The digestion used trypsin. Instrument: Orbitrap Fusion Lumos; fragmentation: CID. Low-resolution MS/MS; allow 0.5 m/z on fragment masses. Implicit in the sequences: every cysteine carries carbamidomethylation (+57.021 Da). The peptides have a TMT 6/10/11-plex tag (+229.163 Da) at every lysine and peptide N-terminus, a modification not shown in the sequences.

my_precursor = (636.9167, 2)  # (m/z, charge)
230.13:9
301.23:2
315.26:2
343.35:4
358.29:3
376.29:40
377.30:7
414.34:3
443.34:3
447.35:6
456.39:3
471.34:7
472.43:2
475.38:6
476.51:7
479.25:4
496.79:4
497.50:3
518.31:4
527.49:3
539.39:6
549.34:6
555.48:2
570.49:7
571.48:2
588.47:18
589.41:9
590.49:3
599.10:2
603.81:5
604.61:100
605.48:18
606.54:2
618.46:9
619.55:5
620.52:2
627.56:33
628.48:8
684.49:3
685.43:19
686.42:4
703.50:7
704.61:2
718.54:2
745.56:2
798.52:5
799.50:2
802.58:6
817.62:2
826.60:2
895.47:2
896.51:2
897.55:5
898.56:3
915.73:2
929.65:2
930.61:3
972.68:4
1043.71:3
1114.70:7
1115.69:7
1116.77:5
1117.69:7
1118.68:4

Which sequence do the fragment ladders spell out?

The neutral mass is 1271.819 Da for the 2+ precursor at m/z 636.9167.

The y ions, taken from the C-terminus, build up from water plus a proton (19.018):
y1 376.29: +357.27 = K(+229.16)
y2 475.38: +99.09 = V
y3 588.47: +113.09 = L/I
y4 703.50: +115.03 = D
y5 802.58: +99.08 = V
y6 915.73: +113.15 = L/I
y7 972.68: +56.95 = G
Going from the last y ion to the whole peptide (MH+): 300.15 = A with the terminal +229.16

Stepping through the b ions from the N-terminus, beginning from a proton (1.007):
b1 301.23: +300.22 = A with the terminal +229.16
b3 471.34: +170.11 = a mass that would fit A + V, or G + L/I
b5 685.43: +214.09 = a mass that would fit D + V, or L/I + T
b6 798.52: +113.09 = L/I
b7 897.55: +99.03 = V
Remainder from the last b ion to MH+ minus water: 357.27 = K(+229.16)

This spectrum was matched to AGLVDIVK, which has a computed mass of 1271.822 Da. The ladders do not distinguish L from I.

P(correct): 99%
Fragment ions: 376.29 is y(1) | 627.56 is p-18^2 | 685.43 is b(5) | 588.47 is y(3) | 589.41 is y(3) M+1 | 377.30 is y(1) M+1 | 471.34 is b(3) | 703.50 is y(4) | 475.38 is y(2) | 802.58 is y(5) | 798.52 is b(6) | 897.55 is b(7) | 972.68 is y(7) | 443.34 is a(3) | 915.73 is y(6) | 704.61 is y(4) M+1 | 799.50 is b(6) M+1 | 301.23 is b(1) | 472.43 is b(3) M+1